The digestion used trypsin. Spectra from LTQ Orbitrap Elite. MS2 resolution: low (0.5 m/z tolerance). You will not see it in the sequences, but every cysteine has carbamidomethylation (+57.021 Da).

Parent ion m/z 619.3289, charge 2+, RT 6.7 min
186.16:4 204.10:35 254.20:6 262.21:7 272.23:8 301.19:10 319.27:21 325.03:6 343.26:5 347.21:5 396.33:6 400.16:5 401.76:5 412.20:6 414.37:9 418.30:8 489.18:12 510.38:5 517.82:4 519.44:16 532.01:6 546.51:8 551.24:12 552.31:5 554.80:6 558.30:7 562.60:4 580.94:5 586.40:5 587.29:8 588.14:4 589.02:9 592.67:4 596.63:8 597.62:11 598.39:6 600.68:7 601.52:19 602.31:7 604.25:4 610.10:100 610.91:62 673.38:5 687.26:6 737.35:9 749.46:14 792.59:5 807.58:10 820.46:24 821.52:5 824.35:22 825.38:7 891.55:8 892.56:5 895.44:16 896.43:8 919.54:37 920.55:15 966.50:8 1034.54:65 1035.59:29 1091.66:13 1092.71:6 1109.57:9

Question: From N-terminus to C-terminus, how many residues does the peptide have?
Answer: 11 residues in total.

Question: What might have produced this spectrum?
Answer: RLSQTYAVDGK (99%)

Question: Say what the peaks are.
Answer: parent-H2O 2+ 610.10 | b9 1034.54 | b8 919.54 | y2 204.10 | b9 isotope 1035.59 | b7 820.46 | y3 319.27 | b8 isotope 920.55 | b6 749.46 | b10 1091.66 | y5 489.18 | y3-H2O 301.19 | b10 2+ 546.51 | y4 418.30 | a8 891.55 | b10 isotope 1092.71 | b7 isotope 821.52 | y4-H2O 400.16 | b5 586.40 | y2-H2O 186.16

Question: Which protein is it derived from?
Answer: Uncharacterized protein (Tb05.3C6.760, Q582B2), residues 99 to 109.

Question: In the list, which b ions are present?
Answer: b5, b6, b7, b8, b9 and b10.

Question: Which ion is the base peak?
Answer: You are looking at parent-H2O 2+ at m/z 610.10, which corresponds to the whole peptide after loss of water.

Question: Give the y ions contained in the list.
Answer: y2, y3, y4 and y5.